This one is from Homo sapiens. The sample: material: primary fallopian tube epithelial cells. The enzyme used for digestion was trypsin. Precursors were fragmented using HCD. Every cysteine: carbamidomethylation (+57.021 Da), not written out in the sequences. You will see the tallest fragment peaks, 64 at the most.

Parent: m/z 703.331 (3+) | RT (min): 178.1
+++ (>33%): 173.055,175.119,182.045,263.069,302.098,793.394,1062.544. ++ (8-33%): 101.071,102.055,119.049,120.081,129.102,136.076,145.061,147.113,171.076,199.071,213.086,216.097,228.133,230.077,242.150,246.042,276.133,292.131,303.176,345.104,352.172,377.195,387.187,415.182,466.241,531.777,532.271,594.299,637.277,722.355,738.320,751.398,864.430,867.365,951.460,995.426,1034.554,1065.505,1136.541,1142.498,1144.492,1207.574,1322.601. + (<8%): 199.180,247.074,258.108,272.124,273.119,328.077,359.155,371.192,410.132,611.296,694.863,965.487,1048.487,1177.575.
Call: (carb)-EELQSGVDAANSAAQQYQR
Conf.: 90%
Modified residues: carbamylation on the N-terminus
Formula: C85H134N28O35
Monoisotopic mass: 2106.9566 Da
Share of listed intensity explained: 56%
Backbone bonds with an ion: 15 of 18
From protein: Ras GTPase-activating-like protein IQGAP1 (IQGAP1, P46940)
Residues: 369-387
Taxon: Homo sapiens
Observed mass: 2106.971 Da
Peak assignments: 101.071: Q immonium, 102.055: E immonium, 136.076: Y immonium, 145.061: a(1), 173.055: b(1), 175.119: y(1), 216.097: int(QS), 242.150: int(LQ), 258.108: int(DAA), 272.124: int(GVD), 273.119: int(QSG), 292.131: int(QY), 302.098: b(2), 303.176: y(2), 359.155: int(SGVD), 371.192: int(ELQ), 387.187: a(3), 415.182: b(3), 466.241: y(3), 594.299: y(4), 722.355: y(5), 793.394: y(6), 864.430: y(7), 951.460: y(8), 1048.487: y(9)-NH3, 1065.505: y(9), 1136.541: y(10), 1207.574: y(11), 1322.601: y(12)